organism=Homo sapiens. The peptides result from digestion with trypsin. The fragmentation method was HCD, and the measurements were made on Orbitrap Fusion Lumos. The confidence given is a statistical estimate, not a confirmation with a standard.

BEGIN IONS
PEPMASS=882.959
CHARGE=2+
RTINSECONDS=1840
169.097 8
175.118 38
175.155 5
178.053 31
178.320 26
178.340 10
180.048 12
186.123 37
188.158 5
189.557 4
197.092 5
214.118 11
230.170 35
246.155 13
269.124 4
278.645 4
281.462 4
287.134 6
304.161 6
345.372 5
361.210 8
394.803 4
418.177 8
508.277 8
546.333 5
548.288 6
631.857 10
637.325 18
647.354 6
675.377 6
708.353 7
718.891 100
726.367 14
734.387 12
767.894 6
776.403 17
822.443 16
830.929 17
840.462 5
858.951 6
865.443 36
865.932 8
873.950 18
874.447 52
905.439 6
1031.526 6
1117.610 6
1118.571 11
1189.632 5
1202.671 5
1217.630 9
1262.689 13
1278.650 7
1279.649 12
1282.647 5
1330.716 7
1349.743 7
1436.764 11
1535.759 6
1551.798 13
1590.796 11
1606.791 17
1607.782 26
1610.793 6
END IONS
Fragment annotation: 175.118 = y1; 304.161 = y2; 548.288 = y4; 647.354 = y5; 734.387 = y6; 546.333 = y7++; 1262.689 = y9; 631.857 = y9++; 1349.743 = y10; 675.377 = y10++; 1436.764 = y11; 718.891 = y11++; 1551.798 = y12; 776.403 = y12++; 214.118 = b2; 1031.526 = b8; 1118.571 = b9; 1217.630 = b10; 1330.716 = b11; 1590.796 = b13; 287.134 = y2-NH3; 418.177 = y3-NH3; 767.894 = y12-NH3++; 197.092 = b2-NH3; 186.123 = a2; 1189.632 = a10; 873.950 = parent-H2O++; 874.447 = parent-NH3++; 230.170 = whole tag
Candidates:
* NVDSSGNK[TMT6plex]SVLMER (0.99)
Modified residues: a TMT 6/10/11-plex tag on K8; Formula: C69[13C]4H126N21[15N]O26S; Bonds covered: 11 of 13; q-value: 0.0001; Taxon: Homo sapiens; Measured neutral mass: 1763.903 Da; Order not fixed by the main ion series: N1-V2, G6-N7